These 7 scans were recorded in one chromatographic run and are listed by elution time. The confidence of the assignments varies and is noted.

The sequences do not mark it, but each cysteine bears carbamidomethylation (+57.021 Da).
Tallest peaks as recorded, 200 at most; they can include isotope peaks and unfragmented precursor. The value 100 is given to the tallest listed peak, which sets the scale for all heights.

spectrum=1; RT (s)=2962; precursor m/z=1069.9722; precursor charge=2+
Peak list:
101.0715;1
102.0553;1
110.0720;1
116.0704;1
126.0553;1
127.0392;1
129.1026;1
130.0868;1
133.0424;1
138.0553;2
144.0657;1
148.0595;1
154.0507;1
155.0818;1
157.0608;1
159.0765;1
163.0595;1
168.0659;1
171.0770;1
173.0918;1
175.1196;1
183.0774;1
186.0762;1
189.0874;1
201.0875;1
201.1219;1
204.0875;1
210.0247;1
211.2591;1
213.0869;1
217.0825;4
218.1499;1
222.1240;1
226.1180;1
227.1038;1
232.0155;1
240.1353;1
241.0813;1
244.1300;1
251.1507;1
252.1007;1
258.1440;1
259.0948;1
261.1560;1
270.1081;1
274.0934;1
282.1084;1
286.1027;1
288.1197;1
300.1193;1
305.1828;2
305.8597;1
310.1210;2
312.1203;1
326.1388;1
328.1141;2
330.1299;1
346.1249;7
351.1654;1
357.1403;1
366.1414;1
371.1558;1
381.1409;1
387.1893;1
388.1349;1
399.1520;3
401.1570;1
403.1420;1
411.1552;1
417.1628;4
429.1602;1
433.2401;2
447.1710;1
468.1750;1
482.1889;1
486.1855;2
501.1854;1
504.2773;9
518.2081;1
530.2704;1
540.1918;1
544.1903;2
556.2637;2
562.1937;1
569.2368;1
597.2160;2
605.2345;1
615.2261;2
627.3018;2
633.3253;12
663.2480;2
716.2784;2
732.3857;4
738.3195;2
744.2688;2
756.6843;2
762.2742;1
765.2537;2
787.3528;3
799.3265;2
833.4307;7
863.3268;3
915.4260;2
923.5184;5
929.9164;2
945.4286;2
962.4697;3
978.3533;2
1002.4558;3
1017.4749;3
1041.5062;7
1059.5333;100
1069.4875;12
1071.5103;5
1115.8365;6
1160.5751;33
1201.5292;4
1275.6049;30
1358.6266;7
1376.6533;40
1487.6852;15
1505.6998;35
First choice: SEEASEETDTPETVEAQSAK isolated at M+1
Match confidence: 99%
Chemical formula: C85H136N22O42; Monoisotopic mass: 2136.9182 Da; Cleavages seen: 16 of 19; Precursor neutral mass: 2137.930 Da (M+1 peak); Residues whose order the peaks leave open: S1-E2, S5-E6, A19-K20
Annotation: 1059.5333: y10+, 1376.6533: y13+, 1505.6998: y14+, 1160.5751: y11+, 1275.6049: y12+, 1487.6852: y14-H2O+, 633.3253: y6+, 504.2773: y5+, 346.1249: b3+, 833.4307: y8+, 1358.6266: y13-H2O+, 1041.5062: y10-H2O+, 217.0825: b2+, 732.3857: y7+, 417.1628: b4+, 962.4697: y9+, 399.1520: b4-H2O+, 863.3268: b8+, 744.2688: b7-H2O+, 978.3533: b9+, 433.2401: y4+, 328.1141: b3-H2O+, 486.1855: b5-H2O+, 556.2637: int. PETVE, 305.1828: y3+, 615.2261: b6-H2O+, 627.3018: int. PETVEA, 762.2742: b7+, 447.1710: int. SEET, 189.0874: a2+, 259.0948: int. EE, 270.1081: int. EAS-H2O, 129.1026: y1-H2O+, 530.2704: y10++, 330.1299: int. EEA, 241.0813: int. EE-H2O, 201.0875: int. EA, 312.1203: int. EEA-H2O, 288.1197: int. EAS, 218.1499: y2+, 227.1038: int. PE, 159.0765: int. AS, 130.0868: y1-NH3+, 183.0774: int. EA-H2O, 102.0553: immonium E, 201.1219: y2-NH3+, 173.0918: int. EA-CO, 101.0715: immonium Q

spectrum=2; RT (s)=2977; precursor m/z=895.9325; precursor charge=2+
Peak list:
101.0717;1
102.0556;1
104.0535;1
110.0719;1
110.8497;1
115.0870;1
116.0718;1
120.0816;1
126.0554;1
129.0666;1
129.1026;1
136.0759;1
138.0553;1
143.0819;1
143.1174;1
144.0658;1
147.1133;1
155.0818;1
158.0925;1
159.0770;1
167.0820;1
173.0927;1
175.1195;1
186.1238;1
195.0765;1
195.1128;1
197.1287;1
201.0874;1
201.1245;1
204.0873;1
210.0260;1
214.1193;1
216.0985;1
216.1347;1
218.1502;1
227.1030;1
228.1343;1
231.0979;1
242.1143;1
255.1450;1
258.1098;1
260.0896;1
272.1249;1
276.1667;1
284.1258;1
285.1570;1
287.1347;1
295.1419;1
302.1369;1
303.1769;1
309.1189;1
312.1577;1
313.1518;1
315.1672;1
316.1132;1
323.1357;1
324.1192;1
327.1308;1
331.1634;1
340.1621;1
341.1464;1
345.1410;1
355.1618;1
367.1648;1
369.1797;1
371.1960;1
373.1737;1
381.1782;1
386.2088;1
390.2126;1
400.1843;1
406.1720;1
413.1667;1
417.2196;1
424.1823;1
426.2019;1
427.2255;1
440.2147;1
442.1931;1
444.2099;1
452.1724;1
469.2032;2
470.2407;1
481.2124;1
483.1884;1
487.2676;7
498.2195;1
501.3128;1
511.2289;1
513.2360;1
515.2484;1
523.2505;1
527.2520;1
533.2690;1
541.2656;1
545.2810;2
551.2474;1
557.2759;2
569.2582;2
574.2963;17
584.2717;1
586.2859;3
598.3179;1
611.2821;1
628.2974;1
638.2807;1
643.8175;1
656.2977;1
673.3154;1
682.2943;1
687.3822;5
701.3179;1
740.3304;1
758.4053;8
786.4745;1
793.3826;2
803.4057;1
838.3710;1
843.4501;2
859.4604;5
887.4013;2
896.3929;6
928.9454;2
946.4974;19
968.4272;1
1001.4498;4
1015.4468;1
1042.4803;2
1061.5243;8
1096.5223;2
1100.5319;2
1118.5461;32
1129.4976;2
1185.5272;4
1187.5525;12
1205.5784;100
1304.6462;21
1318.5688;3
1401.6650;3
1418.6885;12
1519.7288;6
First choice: AAETNVSGDSTAISPNTR
Match confidence: 99%
Chemical formula: C71H119N23O31; Monoisotopic mass: 1789.8442 Da; Cleavages seen: 15 of 17; Precursor neutral mass: 1789.850 Da; Residues whose order the peaks leave open: T11-A12
Annotation: 1205.5784: y12+, 1118.5461: y11+, 1304.6462: y13+, 946.4974: y9+, 574.2963: y5+, 1418.6885: y14+, 1061.5243: y10+, 487.2676: y4+, 1519.7288: y15+, 859.4604: y8+, 687.3822: y6+, 586.2859: b6+, 1401.6650: b15+, 1100.5319: y11-H2O+, 569.2582: b6-NH3+, 557.2759: y5-NH3+, 469.2032: b5-H2O+, 1015.4468: b11-H2O+, 656.2977: b7-NH3+, 373.1737: b4+, 272.1249: b3+, 327.1308: int. ETN-H2O, 355.1618: b4-H2O+, 216.0985: int. TN, 470.2407: y4-NH3+, 673.3154: b7+, 643.8175: y13-H2O++, 315.1672: int. TNV, 345.1410: int. ETN, 284.1258: int. AET-H2O, 313.1518: int. PNT, 175.1195: y1+, 143.0819: b2+, 302.1369: int. AET, 400.1843: int. SPNT, 444.2099: int. ETNV, 295.1419: int. PNT-H2O, 276.1667: y2+, 201.0874: int. AE, 231.0979: int. ET, 115.0870: a2+, 390.2126: y3+, 186.1238: int. NV-CO, 214.1193: int. NV, 102.0556: immonium E, 173.0927: int. TA, 158.0925: y1-NH3+, 260.0896: int. SGD, 155.0818: int. TA-H2O, 201.1245: int. IS

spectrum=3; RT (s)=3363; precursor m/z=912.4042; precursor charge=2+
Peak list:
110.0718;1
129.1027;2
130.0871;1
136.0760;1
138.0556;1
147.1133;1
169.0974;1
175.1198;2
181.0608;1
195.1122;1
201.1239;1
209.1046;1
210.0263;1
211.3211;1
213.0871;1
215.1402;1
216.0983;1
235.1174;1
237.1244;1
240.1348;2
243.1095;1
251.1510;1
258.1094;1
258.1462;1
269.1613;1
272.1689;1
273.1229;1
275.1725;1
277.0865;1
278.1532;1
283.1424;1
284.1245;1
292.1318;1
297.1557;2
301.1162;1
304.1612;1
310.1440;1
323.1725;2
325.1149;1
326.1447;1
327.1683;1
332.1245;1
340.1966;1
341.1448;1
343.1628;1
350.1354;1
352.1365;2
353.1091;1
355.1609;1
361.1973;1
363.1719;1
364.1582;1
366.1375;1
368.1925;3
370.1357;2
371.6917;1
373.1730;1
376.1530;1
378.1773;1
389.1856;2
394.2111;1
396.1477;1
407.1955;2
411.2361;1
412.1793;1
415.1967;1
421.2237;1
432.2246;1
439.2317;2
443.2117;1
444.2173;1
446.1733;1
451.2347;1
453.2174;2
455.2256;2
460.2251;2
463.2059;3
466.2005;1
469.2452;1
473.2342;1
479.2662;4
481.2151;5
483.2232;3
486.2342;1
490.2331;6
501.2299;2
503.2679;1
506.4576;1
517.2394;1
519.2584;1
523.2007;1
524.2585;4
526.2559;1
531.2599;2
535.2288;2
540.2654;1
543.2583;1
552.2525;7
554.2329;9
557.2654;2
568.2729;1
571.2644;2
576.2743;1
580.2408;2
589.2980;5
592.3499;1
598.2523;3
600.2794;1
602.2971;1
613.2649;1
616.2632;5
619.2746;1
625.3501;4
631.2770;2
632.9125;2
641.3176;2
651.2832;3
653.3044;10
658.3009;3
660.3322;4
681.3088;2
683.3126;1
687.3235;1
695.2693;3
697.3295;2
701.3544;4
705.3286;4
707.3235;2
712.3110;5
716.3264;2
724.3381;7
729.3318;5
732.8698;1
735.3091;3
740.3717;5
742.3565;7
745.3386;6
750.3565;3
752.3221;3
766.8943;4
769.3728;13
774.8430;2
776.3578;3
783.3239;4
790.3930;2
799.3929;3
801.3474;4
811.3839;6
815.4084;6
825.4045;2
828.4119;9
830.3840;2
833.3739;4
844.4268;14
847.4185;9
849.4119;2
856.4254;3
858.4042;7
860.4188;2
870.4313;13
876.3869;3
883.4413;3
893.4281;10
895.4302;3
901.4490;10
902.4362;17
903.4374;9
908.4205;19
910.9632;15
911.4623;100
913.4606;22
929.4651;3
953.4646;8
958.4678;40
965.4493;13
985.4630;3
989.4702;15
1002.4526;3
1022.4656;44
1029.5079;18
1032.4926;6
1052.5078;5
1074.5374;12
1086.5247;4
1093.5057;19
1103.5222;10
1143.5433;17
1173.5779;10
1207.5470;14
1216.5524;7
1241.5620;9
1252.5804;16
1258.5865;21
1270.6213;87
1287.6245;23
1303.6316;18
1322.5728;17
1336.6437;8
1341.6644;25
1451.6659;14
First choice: AGDGSLDNAGGPSAVM[+15.9949]EMK isolated at M+1
Match confidence: 85%
Not ruled out: AGDGSLDNAGGPSAVMEM[+15.9949]K isolated at M+1 (10%)
Chemical formula: C72H119N21O30S2; Monoisotopic mass: 1821.7873 Da; Cleavages seen: 15 of 18; Precursor neutral mass: 1822.794 Da (M+1 peak); Residues whose order the peaks leave open: G2-G4, S5-L6
Annotation (best match): 1022.4656: y10+, 958.4678: y10-CH4SO+, 1093.5057: y11+, 908.4205: y8+, 1029.5079: y11-CH4SO+, 1143.5433: y12-CH4SO+, 1322.5728: y13+, 1207.5470: y12+, 844.4268: y8-CH4SO+, 965.4493: y9+, 901.4490: y9-CH4SO+, 653.3044: y5+, 554.2329: y4+, 724.3381: y6+, 811.3839: y7+, 490.2331: y4-CH4SO+, 616.2632: b7+, 783.3239: b9-H2O+, 801.3474: b9+, 598.2523: b7-H2O+, 483.2232: y9++, 876.3869: y18++, 501.2299: b6+, 707.3235: y6-NH3+, 129.1027: y1-H2O+, 389.1856: y3-H2O+, 631.2770: int. PSAVM[+15.9949]E, 240.1348: int. GSL-H2O, 370.1357: b5-H2O+, 407.1955: y3+, 243.1095: int. NAG, 147.1133: y1+, 278.1532: y2+, 473.2342: a6+, 373.1730: int. DGSL, 258.1462: int. GSL, 301.1162: b4+, 283.1424: int. AGGP, 343.1628: int. LDN, 216.0983: a3+, 376.1530: int. VM[+15.9949]E, 130.0871: y1-NH3+

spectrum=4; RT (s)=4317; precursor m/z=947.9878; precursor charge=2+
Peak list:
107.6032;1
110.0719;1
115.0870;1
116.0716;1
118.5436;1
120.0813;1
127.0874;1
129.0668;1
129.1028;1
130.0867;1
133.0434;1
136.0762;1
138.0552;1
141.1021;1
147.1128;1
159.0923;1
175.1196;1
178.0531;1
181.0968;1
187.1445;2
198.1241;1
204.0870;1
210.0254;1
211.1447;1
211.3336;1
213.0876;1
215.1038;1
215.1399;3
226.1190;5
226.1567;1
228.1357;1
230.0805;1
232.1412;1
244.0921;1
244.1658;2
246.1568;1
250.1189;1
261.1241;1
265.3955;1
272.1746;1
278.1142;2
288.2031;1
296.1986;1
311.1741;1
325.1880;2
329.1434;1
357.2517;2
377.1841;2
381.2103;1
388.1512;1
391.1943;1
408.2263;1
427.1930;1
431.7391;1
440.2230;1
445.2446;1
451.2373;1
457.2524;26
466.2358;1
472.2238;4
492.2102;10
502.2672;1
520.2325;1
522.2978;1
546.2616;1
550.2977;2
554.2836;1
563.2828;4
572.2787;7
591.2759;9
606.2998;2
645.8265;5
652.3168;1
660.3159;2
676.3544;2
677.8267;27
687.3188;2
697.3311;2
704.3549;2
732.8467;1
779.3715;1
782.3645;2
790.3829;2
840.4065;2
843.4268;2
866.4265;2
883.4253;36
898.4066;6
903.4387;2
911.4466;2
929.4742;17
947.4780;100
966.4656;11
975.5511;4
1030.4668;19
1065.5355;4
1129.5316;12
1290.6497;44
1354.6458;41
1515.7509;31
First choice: TLVPQPQVM[+15.9949]PVDDPQGR isolated at M+2
Match confidence: 99%
Chemical formula: C81H133N23O27S; Monoisotopic mass: 1891.9462 Da; Cleavages seen: 10 of 16; Precursor neutral mass: 1893.961 Da (M+2 peak); Residues whose order the peaks leave open: T1-L2, P4-Q5, P6-Q7, P10-D12, P14-Q15
Annotation: 1290.6497: y12-CH4SO+, 1354.6458: y12+, 883.4253: y8+, 1515.7509: b14-H2O+, 677.8267: y12++, 457.2524: y4+, 1030.4668: y9+, 1129.5316: y10+, 966.4656: y9-CH4SO+, 572.2787: y5+, 226.1190: int. PQ, 645.8265: y12-CH4SO++, 472.2238: int. PQVM[+15.9949], 1065.5355: y10-CH4SO+, 215.1399: b2+, 697.3311: int. PQPQVM[+15.9949], 790.3829: y14++, 187.1445: a2+, 550.2977: int. PQPQV, 325.1880: int. VPQ, 732.8467: y13-H2O++, 522.2978: b5-NH3+, 175.1196: y1+, 198.1241: int. PQ-CO, 440.2230: y4-NH3+, 232.1412: y2+, 296.1986: b3-H2O+, 228.1357: int. QV, 215.1038: int. VD, 213.0876: int. DP

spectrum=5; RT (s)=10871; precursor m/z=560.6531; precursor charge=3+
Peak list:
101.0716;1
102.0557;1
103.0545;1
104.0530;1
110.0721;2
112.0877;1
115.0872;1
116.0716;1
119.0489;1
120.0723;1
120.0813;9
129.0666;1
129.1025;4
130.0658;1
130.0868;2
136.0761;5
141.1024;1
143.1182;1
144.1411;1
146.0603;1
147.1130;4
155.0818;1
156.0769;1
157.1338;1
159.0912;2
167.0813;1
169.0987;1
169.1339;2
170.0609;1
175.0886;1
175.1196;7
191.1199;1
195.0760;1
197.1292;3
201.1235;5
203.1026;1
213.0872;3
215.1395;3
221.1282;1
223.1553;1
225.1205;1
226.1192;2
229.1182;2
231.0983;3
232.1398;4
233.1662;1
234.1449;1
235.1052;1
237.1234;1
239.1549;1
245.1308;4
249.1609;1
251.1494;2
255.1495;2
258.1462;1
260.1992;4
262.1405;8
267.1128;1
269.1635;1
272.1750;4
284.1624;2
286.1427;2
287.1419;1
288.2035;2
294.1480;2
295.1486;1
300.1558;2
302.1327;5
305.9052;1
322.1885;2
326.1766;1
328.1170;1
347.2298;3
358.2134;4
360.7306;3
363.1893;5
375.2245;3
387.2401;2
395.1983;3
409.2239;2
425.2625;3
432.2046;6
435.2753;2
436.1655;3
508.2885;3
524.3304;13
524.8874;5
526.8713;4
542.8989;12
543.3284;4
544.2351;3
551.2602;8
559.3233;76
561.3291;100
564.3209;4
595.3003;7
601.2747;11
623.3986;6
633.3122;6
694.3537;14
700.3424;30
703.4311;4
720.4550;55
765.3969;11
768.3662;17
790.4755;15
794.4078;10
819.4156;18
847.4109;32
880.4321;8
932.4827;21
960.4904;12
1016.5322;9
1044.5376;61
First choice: W[+31.9898]RPEVFLPVVLHR
Match confidence: 75%
Precursor neutral mass: 1678.937 Da
Annotation: 720.4550: y6+, 847.4109: b6+, 700.3424: b5+, 819.4156: a6+, 524.3304: y4+, 960.4904: b7+, 601.2747: b4+, 120.0813: immonium F, 175.1196: y1+, 623.3986: y5+, 703.4311: y6-NH3+, 358.2134: int. FLP, 425.2625: y3+, 360.7306: y6++, 159.0912: immonium W, 110.0721: immonium H, 102.0557: immonium E, 112.0877: immonium R-NH3

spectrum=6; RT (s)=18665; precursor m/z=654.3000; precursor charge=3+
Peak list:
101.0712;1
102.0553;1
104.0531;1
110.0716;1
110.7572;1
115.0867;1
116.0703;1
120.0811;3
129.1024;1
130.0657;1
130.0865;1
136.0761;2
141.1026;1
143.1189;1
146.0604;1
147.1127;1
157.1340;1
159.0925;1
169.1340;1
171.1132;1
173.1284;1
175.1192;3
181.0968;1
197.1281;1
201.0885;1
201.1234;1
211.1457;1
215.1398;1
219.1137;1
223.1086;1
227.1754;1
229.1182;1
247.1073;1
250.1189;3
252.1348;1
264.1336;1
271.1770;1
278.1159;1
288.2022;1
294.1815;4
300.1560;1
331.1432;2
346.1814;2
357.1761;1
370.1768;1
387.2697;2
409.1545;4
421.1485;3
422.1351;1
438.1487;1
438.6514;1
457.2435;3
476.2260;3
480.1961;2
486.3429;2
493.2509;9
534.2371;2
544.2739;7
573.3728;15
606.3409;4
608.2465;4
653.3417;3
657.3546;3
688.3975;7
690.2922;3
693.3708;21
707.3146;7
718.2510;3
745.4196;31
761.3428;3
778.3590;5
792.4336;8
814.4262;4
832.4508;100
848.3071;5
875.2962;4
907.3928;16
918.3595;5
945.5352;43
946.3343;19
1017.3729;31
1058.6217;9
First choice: QYM[+15.9949]PWEAALSSLSYFK with an aluminium ion in place of three protons (+23.958 Da) (unlocalised)
Match confidence: 90%
Precursor neutral mass: 1959.878 Da
Annotation: 1017.3729: b8+, 946.3343: b7+, 544.2739: y4+, 294.1815: y2+, 875.2962: b6+, 657.3546: y5+, 421.1485: b3-H2O+, 120.0811: immonium F, 457.2435: y3+, 136.0761: immonium Y, 422.1351: b3-NH3+, 129.1024: y1-H2O+, 147.1127: y1+, 264.1336: a2+, 130.0865: y1-NH3+, 159.0925: immonium W, 104.0531: immonium M, 101.0712: a1+

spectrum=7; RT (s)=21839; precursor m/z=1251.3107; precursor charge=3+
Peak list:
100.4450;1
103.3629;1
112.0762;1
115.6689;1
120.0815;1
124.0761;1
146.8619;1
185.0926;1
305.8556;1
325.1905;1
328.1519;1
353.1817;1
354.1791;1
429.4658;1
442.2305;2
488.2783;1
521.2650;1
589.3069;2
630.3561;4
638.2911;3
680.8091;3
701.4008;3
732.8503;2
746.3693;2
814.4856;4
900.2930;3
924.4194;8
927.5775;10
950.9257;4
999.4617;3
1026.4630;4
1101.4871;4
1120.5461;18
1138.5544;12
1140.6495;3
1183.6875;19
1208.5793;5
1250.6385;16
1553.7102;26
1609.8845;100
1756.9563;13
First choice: SIHDNASQATISCPAPSSVAFPTEVQQLLAAAEALR isolated at M+1
Match confidence: 90%
Chemical formula: C161H260N46O55S; Monoisotopic mass: 3749.8683 Da; Cleavages seen: 12 of 35; Precursor neutral mass: 3750.910 Da (M+1 peak); Residues whose order the peaks leave open: S1-A6, S7-A9, T10-I11, S12-A15, P16-A20, P22-V25, E33-R36
Annotation: 1609.8845: y15+, 1553.7102: b15+, 1183.6875: y11+, 1120.5461: b11-H2O+, 1756.9563: y16+, 1138.5544: b11+, 927.5775: y9+, 924.4194: b9+, 1208.5793: b12-NH3+, 814.4856: y8+, 630.3561: y6+, 701.4008: y7+, 638.2911: b6+, 442.2305: int. PSSVA, 353.1817: int. PAPS, 488.2783: y4+, 328.1519: int. PTE, 185.0926: int. PS, 120.0815: immonium F

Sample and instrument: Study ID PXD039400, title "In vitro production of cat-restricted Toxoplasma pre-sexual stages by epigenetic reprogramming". Organisms in this study: Homo sapiens and Toxoplasma gondii RH. Sample conditions: strain: RH AP2XII-1 mAID / AP2XI-2 mAID; material: infected human foreskin fibroblast cells; genotype: AP2XII-1 and AP2XI-2 conditional double knockdown (auxin-inducible degron); treatment: indole-3-acetic acid (AP2 depletion); time: 48 h; medium: DMEM with 10% fetal bovine serum. The protease here was trypsin. MS/MS acquired on Q Exactive HF.